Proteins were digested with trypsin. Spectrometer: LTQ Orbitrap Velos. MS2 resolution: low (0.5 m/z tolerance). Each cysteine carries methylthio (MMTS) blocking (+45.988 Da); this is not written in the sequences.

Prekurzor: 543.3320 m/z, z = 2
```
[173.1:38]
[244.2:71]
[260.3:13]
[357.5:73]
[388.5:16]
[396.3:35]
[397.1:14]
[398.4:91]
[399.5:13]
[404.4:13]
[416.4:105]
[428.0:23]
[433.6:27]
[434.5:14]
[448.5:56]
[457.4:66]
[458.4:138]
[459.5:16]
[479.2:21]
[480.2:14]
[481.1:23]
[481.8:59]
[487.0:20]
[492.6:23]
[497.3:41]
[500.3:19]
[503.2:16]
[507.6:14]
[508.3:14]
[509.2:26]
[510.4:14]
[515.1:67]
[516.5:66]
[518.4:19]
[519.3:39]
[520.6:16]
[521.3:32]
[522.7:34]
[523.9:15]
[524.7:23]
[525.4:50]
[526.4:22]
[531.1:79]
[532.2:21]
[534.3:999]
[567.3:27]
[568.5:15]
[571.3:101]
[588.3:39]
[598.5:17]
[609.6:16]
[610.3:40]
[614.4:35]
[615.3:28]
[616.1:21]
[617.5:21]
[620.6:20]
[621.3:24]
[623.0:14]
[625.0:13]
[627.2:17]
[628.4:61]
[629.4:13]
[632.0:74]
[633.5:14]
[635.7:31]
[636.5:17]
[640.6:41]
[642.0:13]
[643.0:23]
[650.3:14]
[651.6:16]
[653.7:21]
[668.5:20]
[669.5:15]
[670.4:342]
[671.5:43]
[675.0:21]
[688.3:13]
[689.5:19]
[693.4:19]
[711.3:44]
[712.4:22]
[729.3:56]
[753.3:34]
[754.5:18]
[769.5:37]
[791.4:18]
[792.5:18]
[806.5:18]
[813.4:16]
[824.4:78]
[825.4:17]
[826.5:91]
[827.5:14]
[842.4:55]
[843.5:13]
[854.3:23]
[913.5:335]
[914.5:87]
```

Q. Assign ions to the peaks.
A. 173.1: b_2 | 244.2: y_2 | 416.4: b_5 | 458.4: y_4 | 459.5: y_4 iso1 | 497.3: b_6-18 | 515.1: b_6 | 534.3: precursor-18(2+) | 571.3: y_5 | 610.3: b_7-18 | 628.4: b_7 | 629.4: b_7 iso1 | 670.4: y_6 | 671.5: y_6 iso1 | 729.3: b_8 | 769.5: y_7 | 824.4: b_9-18 | 825.4: b_9-18 iso1 | 826.5: y_8 | 827.5: y_8 iso1 | 842.4: b_9 | 843.5: b_9 iso1 | 913.5: y_9 | 914.5: y_9 iso1

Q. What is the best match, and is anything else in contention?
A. TASGVVLTLPK, almost certain, 99%